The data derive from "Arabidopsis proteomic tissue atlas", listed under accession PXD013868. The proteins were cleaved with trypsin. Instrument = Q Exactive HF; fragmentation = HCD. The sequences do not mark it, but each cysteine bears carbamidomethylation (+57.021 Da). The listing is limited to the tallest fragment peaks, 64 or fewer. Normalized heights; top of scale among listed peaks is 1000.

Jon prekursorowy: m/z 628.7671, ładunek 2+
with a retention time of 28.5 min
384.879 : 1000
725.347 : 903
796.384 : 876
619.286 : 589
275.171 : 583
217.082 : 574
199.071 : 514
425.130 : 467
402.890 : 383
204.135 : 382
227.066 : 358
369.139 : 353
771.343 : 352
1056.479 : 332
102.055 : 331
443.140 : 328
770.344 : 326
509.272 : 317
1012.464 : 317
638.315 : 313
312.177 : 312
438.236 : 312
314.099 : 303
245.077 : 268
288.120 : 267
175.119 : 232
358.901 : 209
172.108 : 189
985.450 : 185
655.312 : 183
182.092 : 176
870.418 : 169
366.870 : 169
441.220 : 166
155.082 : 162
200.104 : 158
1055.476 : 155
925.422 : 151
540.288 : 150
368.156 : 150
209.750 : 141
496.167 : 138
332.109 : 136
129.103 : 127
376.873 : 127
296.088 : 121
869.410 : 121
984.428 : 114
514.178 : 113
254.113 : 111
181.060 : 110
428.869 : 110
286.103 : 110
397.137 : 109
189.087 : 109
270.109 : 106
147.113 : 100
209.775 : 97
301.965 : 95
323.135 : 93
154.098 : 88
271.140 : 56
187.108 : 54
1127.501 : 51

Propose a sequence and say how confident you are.
EDSEASEAYAGK
Est. probability: 99%

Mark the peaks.
mz,ion
102.055,a1
129.103,y1-H2O
147.113,y1
187.108,y2-NH3
204.135,y2
217.082,a2
227.066,b2-H2O
245.077,b2
270.109,int SEA-H2O
275.171,y3
288.120,int SEA
314.099,b3-H2O
332.109,b3
438.236,y4
443.140,b4-H2O
509.272,y5
514.178,b5-H2O
638.315,y6
725.347,y7
796.384,y8
925.422,y9
1012.464,y10
Apparently also in the isolation window: QAADVDDVEHR, 2+, precursor 627.79. Ions: y1 175.119, b2 200.104, b3 271.140, y2 312.177, y3 441.220, y4 540.288, y5 655.312, y6 770.344, y7 869.410, y9 1055.476